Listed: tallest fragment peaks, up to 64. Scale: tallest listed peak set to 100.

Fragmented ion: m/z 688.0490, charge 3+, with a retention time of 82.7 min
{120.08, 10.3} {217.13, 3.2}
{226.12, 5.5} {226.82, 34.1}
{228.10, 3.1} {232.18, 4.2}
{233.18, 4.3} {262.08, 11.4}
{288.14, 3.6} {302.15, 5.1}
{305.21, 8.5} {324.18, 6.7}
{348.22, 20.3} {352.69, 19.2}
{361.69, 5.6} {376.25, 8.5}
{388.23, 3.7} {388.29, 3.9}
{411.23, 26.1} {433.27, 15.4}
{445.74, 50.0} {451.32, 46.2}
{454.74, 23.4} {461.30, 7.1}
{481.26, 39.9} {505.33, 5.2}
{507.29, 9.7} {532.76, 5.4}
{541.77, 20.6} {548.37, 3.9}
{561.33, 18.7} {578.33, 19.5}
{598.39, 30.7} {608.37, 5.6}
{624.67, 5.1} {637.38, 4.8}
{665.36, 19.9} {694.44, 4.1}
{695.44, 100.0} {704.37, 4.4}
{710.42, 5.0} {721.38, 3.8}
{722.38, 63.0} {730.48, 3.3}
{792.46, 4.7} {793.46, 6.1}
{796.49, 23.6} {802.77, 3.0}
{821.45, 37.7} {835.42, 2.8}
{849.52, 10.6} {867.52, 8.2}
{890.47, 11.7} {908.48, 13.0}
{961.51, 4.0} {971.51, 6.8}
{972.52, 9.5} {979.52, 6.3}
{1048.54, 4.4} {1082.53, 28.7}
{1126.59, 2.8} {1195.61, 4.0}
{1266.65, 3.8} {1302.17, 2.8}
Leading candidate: [+304.2071]-AMASGVSACLATPFK[+304.2071] (secure, 99%)
Molecular formula: C79[13C]14H154N18[15N]4O25S2; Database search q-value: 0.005
Annotation:
120.08  immonium F
262.08  SAC internal
288.14  ACL internal
305.21  tag ion
348.22  y3(2+)
376.25  b1
451.32  y1
507.29  b2
578.33  b3
598.39  y2
665.36  b4
695.44  y3
704.37  b5-18
722.38  b5
793.46  a6
796.49  y4
821.45  b6
849.52  y5-18
867.52  y5
890.47  b7-18
908.48  b7
961.51  b8-18
979.52  b8
1082.53  b9
1195.61  b10
1266.65  b11

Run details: Digest: trypsin. Acquired on Orbitrap Fusion Lumos.